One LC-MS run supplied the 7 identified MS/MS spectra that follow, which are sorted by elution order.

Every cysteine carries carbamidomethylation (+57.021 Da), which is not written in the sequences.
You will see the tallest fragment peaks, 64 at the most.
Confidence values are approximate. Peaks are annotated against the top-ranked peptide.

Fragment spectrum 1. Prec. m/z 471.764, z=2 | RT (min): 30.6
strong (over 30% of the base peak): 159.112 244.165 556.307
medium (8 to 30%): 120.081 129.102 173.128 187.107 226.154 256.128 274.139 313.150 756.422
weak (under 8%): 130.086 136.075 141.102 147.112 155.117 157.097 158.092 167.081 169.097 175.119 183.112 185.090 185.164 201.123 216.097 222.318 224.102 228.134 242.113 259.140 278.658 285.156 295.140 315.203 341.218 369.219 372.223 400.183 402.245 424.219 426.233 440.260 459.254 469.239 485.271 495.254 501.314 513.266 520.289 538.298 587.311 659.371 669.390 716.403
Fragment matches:
  147.112 y(1)
  244.165 y(2)
  315.203 y(3)
  372.223 y(4)
  459.254 y(5)
  556.307 y(6)
  278.658 y(6)²⁺
  669.390 y(7)
  756.422 y(8)
  187.107 b(2)
  274.139 b(3)
  129.102 y(1)-H2O
  130.086 y(1)-NH3
  226.154 y(2)-H2O
  538.298 y(6)-H2O
  169.097 b(2)-H2O
  256.128 b(3)-H2O
  159.112 a(2)
  157.097 internal PS-CO
  167.081 internal PS-H2O
  173.128 internal SI-CO
  183.112 internal SI-H2O
  185.090 internal PS
  201.123 internal SI
  216.097 internal SGA
  224.102 internal PSG-H2O
  242.113 internal PSG
  313.150 internal PSGA
Sequence: SVSIPSGAPK, 0.99
Modified residues: none | Molecular formula: C41H71N11O14 | Backbone bonds with an ion: 8 of 9 | Protein match: Eukaryotic peptide chain release factor GTP-binding subunit ERF3B (Gspt2, Q149F3)

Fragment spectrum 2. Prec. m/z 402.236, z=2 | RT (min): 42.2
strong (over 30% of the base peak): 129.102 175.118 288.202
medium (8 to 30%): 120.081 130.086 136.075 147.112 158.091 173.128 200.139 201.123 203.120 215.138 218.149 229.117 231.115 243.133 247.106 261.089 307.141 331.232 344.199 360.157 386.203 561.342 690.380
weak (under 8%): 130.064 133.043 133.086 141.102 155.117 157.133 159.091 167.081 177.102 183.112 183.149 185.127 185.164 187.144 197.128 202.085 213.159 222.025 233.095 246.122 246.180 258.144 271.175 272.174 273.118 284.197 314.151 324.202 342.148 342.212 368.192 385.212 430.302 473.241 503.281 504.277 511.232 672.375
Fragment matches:
  147.112 y(1)
  218.149 y(2)
  331.232 y(3)
  430.302 y(4)
  561.342 y(5)
  690.380 y(6)
  243.133 b(2)
  473.241 b(4)
  129.102 y(1)-H2O
  130.086 y(1)-NH3
  200.139 y(2)-H2O
  201.123 y(2)-NH3
  672.375 y(6)-H2O
  215.138 a(2)
  284.197 internal VLA
  342.148 internal EMV-H2O
  344.199 internal MVL
  360.157 internal EMV
Sequence: LEMVLAK, 0.99
Modified residues: none | Molecular formula: C36H66N8O10S | Backbone bonds with an ion: 6 of 6

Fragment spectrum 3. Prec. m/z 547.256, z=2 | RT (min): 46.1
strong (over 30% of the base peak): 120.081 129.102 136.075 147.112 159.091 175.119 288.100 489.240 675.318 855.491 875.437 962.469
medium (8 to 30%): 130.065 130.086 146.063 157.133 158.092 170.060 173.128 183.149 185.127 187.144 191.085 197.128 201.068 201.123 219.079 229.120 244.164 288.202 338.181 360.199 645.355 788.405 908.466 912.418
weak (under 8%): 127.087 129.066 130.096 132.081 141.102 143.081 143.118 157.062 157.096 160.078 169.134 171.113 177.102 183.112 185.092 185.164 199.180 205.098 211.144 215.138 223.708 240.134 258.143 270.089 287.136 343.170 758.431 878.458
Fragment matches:
  175.119 y(1)
  360.199 y(3)
  489.240 y(4)
  675.318 y(5)
  788.405 y(6)
  875.437 y(7)
  962.469 y(8)
  219.079 b(2)
  158.092 y(1)-NH3
  343.170 y(3)-NH3
  201.068 b(2)-H2O
  288.100 b(3)-H2O
  191.085 a(2)
  159.091 immonium W
Sequence: MSSLWENAR, 0.99
Modified residues: none | Molecular formula: C46H72N14O15S | Backbone bonds with an ion: 7 of 8 | Protein match: Fanconi anemia group G protein homolog (Fancg, Q9EQR6)

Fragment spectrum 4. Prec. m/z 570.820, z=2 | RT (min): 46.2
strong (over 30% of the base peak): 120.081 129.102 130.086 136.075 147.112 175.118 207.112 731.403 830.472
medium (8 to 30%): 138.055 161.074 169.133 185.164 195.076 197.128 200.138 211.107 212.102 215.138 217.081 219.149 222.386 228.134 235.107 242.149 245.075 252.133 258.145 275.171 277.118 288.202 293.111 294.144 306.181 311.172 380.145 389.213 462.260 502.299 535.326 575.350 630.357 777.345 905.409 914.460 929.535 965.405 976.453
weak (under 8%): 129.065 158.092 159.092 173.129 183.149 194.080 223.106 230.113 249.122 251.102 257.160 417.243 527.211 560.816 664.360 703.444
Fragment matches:
  175.118 y(1)
  389.213 y(3)
  502.299 y(4)
  630.357 y(5)
  731.403 y(6)
  830.472 y(7)
  929.535 y(8)
  212.102 b(2)
  311.172 b(3)
  158.092 y(1)-NH3
  195.076 b(2)-NH3
  294.144 b(3)-NH3
Sequence: NPVVTQLVDR, 0.99
Modified residues: none | Molecular formula: C49H85N15O16 | Backbone bonds with an ion: 7 of 9 | Protein match: Carboxypeptidase D (Cpd, O89001)

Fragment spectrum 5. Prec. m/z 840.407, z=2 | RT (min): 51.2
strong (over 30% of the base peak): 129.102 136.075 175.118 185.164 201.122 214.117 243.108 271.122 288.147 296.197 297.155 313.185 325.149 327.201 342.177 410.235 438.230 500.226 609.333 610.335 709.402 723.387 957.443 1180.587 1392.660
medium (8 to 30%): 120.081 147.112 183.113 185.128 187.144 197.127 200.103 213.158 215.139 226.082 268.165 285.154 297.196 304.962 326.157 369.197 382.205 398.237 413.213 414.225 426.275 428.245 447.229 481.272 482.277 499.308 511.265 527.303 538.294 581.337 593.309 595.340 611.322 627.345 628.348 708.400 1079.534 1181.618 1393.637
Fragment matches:
  175.118 y(1)
  447.229 y(4)
  1079.534 y(9)
  1180.587 y(10)
  1392.660 y(12)
  288.147 b(2)
  500.226 b(4)
  957.443 b(8)
  271.122 b(2)-NH3
  136.075 immonium Y
Sequence: MRPDTLQDYIGQSR, 0.90
Modified residues: none | Molecular formula: C70H114N22O24S | Backbone bonds with an ion: 6 of 13 | Protein match: ATPase WRNIP1 (Wrnip1, Q91XU0)

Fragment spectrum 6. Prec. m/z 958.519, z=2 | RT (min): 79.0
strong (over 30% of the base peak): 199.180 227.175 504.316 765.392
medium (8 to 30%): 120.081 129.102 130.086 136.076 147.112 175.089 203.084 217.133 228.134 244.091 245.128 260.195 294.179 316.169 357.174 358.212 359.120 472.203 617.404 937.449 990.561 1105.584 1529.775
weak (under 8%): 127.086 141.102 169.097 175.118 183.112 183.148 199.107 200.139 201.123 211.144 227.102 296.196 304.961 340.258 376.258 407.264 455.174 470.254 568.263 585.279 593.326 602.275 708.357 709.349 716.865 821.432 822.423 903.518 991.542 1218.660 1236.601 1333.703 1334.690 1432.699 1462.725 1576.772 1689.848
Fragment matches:
  147.112 y(1)
  260.195 y(2)
  407.264 y(3)
  504.316 y(4)
  617.404 y(5)
  903.518 y(8)
  990.561 y(9)
  1105.584 y(10)
  1218.660 y(11)
  1333.703 y(12)
  1462.725 y(13)
  1576.772 y(14)
  1689.848 y(15)
  227.175 b(2)
  340.258 b(3)
  129.102 y(1)-H2O
  130.086 y(1)-NH3
  199.180 a(2)
  183.148 internal IP-CO
  200.139 internal IN-CO
  211.144 internal IP
  217.133 internal PF-CO
  228.134 internal IN
  244.091 internal NE
  245.128 internal PF
  357.174 internal INE
  358.212 internal IPF
  359.120 internal NED
  472.203 internal INED
  120.081 immonium F
Sequence: LIINEDLDSGTQIPFIK, 0.99
Modified residues: none | Molecular formula: C87H142N20O28 | Backbone bonds with an ion: 13 of 16

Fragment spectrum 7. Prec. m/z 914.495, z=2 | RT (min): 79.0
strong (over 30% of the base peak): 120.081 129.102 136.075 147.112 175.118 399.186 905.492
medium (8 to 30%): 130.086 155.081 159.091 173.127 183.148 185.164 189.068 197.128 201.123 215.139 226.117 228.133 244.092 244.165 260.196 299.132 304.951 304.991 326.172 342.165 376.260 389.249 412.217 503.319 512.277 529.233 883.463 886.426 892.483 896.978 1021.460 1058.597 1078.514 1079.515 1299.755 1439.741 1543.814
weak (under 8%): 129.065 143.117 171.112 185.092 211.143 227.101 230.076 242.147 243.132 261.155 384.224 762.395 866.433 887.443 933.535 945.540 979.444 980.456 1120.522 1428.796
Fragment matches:
  175.118 y(1)
  389.249 y(3)
  945.540 y(8)
  1299.755 y(11)
  1428.796 y(12)
  1543.814 y(13)
  529.233 b(4)
  883.463 b(7)
  1439.741 b(12)
  866.433 b(7)-NH3
  905.492 p-H2O²⁺
Sequence: QRDEQLLTNVLETLR, 0.90
Modified residues: none | Molecular formula: C77H134N24O27 | Backbone bonds with an ion: 6 of 14 | Protein match: Cleavage and polyadenylation specificity factor subunit 2 (Cpsf2, O35218)

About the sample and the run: Origin (species): Mus musculus. Protease used: trypsin. Data were collected with HCD fragmentation on Q Exactive HF.